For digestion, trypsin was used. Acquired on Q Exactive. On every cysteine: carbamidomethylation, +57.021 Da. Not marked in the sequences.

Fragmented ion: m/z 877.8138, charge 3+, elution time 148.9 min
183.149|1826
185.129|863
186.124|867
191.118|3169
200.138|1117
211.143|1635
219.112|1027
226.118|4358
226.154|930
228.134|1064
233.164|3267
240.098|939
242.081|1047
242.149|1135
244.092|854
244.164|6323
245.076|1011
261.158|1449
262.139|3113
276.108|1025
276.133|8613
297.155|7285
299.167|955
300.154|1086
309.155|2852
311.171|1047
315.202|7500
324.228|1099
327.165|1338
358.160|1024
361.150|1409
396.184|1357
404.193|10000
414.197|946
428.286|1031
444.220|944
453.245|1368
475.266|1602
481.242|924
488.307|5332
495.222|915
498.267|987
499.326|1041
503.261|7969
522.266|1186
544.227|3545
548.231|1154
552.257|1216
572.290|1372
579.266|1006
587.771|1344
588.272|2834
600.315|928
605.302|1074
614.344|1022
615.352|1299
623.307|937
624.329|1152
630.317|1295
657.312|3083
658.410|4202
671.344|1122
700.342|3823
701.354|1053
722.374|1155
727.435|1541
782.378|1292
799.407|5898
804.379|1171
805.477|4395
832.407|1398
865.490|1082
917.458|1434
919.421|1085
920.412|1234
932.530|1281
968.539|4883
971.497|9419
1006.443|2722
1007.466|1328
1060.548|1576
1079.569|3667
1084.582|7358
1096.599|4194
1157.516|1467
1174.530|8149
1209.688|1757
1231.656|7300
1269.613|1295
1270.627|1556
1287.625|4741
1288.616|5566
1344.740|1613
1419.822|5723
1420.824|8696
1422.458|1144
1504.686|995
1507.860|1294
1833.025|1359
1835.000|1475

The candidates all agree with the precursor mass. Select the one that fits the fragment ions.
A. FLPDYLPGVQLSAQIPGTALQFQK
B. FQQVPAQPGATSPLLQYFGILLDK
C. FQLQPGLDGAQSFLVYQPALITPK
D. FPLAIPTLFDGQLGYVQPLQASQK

B.

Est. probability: 99%
Peak identities:
226.118,int PGA
262.139,y2
276.133,b2
297.155,int PAQ
324.228,int PLL
327.165,int PGAT
404.193,b3
414.197,int PGATS
453.245,int QQVP
475.266,a4
481.242,int YFGI
488.307,y4
503.261,b4
522.266,int PAQPGA
600.315,b5
615.352,int PLLQY
658.410,y6
671.344,b6
782.378,b7-NH3
799.407,b7
805.477,y7
968.539,y8
1079.569,y9-NH3
1096.599,y9
1209.688,y10
1419.822,y12
1420.824,y12 iso1
1833.025,y17